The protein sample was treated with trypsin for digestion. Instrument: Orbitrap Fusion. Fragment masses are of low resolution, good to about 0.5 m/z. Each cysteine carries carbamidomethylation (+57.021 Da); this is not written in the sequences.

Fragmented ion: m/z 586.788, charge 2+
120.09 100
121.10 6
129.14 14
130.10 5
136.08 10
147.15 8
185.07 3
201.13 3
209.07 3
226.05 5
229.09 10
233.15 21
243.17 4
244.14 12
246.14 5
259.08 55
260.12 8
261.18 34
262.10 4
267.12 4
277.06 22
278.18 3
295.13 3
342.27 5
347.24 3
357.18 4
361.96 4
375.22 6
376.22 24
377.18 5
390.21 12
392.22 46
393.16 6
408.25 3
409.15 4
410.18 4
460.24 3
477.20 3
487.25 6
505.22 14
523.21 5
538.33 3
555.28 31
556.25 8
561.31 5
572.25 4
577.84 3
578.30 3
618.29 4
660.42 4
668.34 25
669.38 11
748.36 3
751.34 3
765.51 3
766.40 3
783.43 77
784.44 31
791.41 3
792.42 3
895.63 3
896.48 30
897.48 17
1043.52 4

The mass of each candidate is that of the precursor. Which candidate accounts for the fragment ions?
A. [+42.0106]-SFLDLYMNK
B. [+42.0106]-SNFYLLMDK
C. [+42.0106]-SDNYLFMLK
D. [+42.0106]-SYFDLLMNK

A: [+42.0106]-SFLDLYMNK. The b and y ion matches total 13 for A, 6 for B, 5 for C and 9 for D.

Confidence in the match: 99%
Peak assignments: 120.09 = Imm-F; 129.14 = y1-H2O; 136.08 = Imm-Y; 147.15 = y1; 243.17 = y2-H2O; 244.14 = y2-NH3; 259.08 = b2-H2O; 261.18 = y2; 277.06 = b2; 375.22 = y3-NH3; 390.21 = b3; 392.22 = y3; 393.16 = y3+i; 487.25 = b4-H2O; 505.22 = b4; 538.33 = y4-NH3; 555.28 = y4; 556.25 = y4+i; 577.84 = p-H2O^2; 618.29 = b5; 668.34 = y5; 669.38 = y5+i; 783.43 = y6; 784.44 = y6+i; 896.48 = y7; 897.48 = y7+i; 1043.52 = y8